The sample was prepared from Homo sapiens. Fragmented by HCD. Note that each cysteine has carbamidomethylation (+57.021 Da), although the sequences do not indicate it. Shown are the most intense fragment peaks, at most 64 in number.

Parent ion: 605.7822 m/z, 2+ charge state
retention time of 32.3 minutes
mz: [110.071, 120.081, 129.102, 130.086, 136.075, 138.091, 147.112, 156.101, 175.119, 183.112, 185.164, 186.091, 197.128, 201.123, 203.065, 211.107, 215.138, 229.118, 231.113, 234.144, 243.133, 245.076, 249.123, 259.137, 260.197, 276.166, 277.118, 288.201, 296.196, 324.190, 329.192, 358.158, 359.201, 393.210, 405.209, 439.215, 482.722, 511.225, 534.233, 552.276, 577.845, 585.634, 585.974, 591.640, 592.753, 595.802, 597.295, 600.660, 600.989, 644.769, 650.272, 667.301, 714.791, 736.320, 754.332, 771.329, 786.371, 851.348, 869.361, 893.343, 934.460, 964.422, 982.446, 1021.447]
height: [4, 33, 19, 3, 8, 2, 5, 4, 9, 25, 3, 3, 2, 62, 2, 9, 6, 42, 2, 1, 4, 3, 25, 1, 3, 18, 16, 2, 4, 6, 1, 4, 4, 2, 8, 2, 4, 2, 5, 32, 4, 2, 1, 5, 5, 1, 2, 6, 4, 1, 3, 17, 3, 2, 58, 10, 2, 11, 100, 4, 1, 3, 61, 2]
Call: EVIDSDFETR [confident, 99%]
Formula: C51H79N13O21; Measured neutral mass: 1209.550 Da; Order taken from the database: E1-V2
Matched peaks: 175.119 y1, 276.166 y2, 405.209 y3, 552.276 y4, 667.301 y5, 754.332 y6, 869.361 y7, 982.446 y8, 229.118 b2, 259.137 y2-17, 650.272 y5-17, 736.320 y6-18, 851.348 y7-18, 482.722 y8-18^2, 211.107 b2-18, 324.190 b3-18, 439.215 b4-18, 201.123 a2, 203.065 int(DS), 249.123 int(FE-28), 277.118 int(FE), 120.081 imm(F)